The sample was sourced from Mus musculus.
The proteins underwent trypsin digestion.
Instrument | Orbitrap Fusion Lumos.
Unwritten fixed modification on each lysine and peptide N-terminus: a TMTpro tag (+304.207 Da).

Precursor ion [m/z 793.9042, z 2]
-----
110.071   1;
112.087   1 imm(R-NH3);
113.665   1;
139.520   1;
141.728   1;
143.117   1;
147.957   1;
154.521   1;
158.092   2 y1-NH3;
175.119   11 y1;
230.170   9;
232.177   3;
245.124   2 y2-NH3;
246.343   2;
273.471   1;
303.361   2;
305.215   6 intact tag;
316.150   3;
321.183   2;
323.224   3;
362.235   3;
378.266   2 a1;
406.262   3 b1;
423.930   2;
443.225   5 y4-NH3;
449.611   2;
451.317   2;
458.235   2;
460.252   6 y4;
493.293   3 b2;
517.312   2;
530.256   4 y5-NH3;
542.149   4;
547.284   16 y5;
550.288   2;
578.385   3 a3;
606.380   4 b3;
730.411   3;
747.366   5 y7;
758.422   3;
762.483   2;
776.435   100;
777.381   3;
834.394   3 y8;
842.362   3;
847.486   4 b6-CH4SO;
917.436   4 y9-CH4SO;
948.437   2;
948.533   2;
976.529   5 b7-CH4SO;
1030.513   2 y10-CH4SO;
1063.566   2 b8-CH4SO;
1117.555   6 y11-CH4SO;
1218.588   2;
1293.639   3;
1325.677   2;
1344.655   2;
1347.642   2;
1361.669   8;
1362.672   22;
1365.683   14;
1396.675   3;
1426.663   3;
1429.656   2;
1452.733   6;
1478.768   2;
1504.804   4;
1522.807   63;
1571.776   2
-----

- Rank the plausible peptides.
    TSLM(ox)SAESPTSR (almost certain, 99%)

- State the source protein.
  Presenilin-2 (Psen2, Q61144), residues 18 to 29.

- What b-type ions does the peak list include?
  b1, b2 and b3.

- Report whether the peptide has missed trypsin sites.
  It has none.

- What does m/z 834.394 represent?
  That peak, m/z 834.394, is y8: the last 8 residues (SAESPTSR), charge 1+.